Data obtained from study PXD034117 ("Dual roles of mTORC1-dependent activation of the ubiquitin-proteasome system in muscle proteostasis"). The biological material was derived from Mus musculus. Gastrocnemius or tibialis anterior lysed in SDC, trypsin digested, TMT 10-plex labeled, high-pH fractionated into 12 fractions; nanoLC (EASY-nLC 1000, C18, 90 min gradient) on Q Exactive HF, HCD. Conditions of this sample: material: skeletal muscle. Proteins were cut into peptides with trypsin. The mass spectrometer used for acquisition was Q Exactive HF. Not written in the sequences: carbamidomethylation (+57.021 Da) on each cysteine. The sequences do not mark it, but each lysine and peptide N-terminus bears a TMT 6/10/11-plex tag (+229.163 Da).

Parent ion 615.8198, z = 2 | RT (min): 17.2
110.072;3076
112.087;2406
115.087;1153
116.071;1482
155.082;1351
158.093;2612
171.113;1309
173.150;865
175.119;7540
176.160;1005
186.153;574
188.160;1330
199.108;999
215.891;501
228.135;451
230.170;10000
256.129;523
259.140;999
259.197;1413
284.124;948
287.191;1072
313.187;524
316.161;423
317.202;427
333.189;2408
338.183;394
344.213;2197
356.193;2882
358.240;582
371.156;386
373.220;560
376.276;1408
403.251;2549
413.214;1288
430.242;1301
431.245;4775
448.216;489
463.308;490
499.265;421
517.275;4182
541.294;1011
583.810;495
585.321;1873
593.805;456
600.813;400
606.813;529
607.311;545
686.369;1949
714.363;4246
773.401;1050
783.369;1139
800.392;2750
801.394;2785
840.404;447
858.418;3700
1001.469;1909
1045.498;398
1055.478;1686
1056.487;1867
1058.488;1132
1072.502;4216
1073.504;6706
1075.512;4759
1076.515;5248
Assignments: 175.119 -> y1 | 373.220 -> y3 | 430.242 -> y4 | 517.275 -> y5 | 259.140 -> y5++ | 800.392 -> y8 | 287.191 -> b1 | 344.213 -> b2 | 431.245 -> b3 | 585.321 -> b5 | 714.363 -> b6 | 801.394 -> b7 | 858.418 -> b8 | 158.093 -> y1-NH3 | 356.193 -> y3-NH3 | 413.214 -> y4-NH3 | 499.265 -> y5-H2O | 840.404 -> b8-H2O | 259.197 -> a1 | 403.251 -> a3 | 686.369 -> a6 | 773.401 -> a7 | 606.813 -> precursor-H2O++ | 607.311 -> precursor-NH3++ | 155.082 -> int. PG | 171.113 -> int. PT-CO | 199.108 -> int. PT | 256.129 -> int. GPT | 284.124 -> int. PGE | 371.156 -> int. SPGE | 112.087 -> Imm-R-NH3 | 230.170 -> intact tag
Proposed sequence: GGSPGESGPTR
Reliability: firm
Mods: only the fixed ones | Chemical formula: C47[13C]4H84N15[15N]O19 | Protein match: Endoribonuclease ZC3H12A (Zc3h12a, Q5D1E7) | Protein positions: 452-462 | Species: Mus musculus